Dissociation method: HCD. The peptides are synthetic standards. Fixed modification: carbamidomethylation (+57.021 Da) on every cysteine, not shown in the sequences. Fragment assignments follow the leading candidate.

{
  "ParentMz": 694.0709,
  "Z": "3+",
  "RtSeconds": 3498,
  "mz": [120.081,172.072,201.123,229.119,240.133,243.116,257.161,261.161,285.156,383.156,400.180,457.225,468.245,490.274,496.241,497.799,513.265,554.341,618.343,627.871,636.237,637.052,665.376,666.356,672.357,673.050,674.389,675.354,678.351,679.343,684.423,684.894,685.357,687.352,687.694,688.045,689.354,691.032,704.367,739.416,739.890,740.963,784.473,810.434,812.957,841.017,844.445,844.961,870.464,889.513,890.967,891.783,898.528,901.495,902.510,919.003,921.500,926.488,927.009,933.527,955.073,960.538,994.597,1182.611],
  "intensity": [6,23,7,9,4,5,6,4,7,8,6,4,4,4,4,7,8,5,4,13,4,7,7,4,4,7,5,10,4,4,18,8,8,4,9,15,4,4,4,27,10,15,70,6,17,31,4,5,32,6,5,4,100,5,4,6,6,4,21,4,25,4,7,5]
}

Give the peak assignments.
994.60 → y8
497.80 → y8^2+
554.34 → y9^2+
627.87 → y10^2+
684.42 → y11^2+
740.96 → y12^2+
784.47 → y13^2+
841.02 → y14^2+
898.53 → y15^2+
955.07 → y16^2+
637.05 → y16^3+
172.07 → b2
285.16 → b3
400.18 → b4
513.27 → b5
889.51 → y15-H2O^2+
383.16 → b4-NH3
496.24 → b5-NH3
257.16 → a3
201.12 → int(IS)
229.12 → int(ID)
261.16 → int(LF)
120.08 → Imm-F

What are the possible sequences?
GNIDISLLFIPQIMKLHK
Probability: 99%